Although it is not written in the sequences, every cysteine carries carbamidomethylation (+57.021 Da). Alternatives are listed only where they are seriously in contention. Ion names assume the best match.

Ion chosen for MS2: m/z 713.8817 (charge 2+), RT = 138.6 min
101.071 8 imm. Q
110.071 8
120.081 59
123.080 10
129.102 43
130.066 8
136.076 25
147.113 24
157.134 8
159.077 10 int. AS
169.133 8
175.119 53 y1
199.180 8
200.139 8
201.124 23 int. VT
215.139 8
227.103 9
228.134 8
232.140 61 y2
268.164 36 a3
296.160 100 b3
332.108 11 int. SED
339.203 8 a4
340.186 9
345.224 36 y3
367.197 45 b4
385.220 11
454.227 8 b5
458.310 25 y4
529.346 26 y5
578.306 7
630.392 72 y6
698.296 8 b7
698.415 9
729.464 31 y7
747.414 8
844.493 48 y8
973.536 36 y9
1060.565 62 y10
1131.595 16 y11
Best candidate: (pyro)-QALASEDVTALLGR (99%)
Modifications: cyclisation to pyroglutamate on the N-terminus
Monoisotopic mass: 1425.7464 Da
Precursor mass error: +1.7 ppm
Intensity explained: 72%
Bonds covered: 11 of 13
Measured neutral mass: 1425.749 Da
Order not fixed by the main ion series: Q1-L3

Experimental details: The sample derives from Homo sapiens. Sample details: strain: primary erythroid progenitor (CFU-E) cells; material: whole cell lysate; clinical group: healthy donor; treatment: unstimulated, growth factor deprived; method: label-free LC-MS/MS, Q Exactive. Enzyme: trypsin. Spectra were acquired by HCD fragmentation.